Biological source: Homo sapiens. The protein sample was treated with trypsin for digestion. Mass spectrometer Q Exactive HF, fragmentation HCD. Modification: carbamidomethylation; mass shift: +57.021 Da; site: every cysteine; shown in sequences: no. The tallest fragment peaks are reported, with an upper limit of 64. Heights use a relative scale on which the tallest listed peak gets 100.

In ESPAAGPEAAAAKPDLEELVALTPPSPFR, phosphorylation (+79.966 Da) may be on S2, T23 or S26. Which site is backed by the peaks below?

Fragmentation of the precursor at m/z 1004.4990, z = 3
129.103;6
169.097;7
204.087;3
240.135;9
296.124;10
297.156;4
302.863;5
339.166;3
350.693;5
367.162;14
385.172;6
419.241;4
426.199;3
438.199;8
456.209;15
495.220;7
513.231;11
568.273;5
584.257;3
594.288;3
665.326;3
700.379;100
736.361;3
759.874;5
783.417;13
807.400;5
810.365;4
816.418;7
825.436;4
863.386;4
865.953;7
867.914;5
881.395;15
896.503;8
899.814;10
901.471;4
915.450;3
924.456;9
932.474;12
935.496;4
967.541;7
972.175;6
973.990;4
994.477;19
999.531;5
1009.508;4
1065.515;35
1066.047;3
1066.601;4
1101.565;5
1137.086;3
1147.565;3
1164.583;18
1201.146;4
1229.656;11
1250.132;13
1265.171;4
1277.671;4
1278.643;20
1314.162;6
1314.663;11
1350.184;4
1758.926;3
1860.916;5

When tested against y6 2+ at 350.693 and y6 at 700.379, the placement at T23 holds and the placement at S26 does not. y8 at 994.477, y9 at 1065.515 and y24 2+ at 1278.643 can be explained by T23 but not by S2. So it is T23: ESPAAGPEAAAAKPDLEELVALT(+79.97)PPSPFR.

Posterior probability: 0.99
Peak assignments:
mz,ion
419.241,y3
700.379,y6
350.693,y6 2+
994.477,y8
1065.515,y9
1164.583,y10
1277.671,y11
1860.916,y16
1101.565,y20 2+
1137.086,y21 2+
1250.132,y23 2+
1278.643,y24 2+
1314.162,y25 2+
932.474,y27 3+
385.172,b4
456.209,b5
513.231,b6
810.365,b9
881.395,b10
867.914,b18 2+
924.456,b19 2+
973.990,b20 2+
1009.508,b21 2+
1066.047,b22 2+
783.417,y7-H3PO4
896.503,y8-H3PO4
967.541,y9-H3PO4
1066.601,y10-H3PO4
1147.565,y10-NH3
1201.146,y23-H3PO4 2+
1229.656,y24-H3PO4 2+
1265.171,y25-H3PO4 2+
296.124,b3-H2O
367.162,b4-H2O
438.199,b5-H2O
495.220,b6-H2O
863.386,b10-H2O
915.450,b19-H2O 2+
169.097,PA internal
240.135,PAA internal
297.156,PAAG internal
584.257,PDLEE internal
1314.663,y25 2+ isotope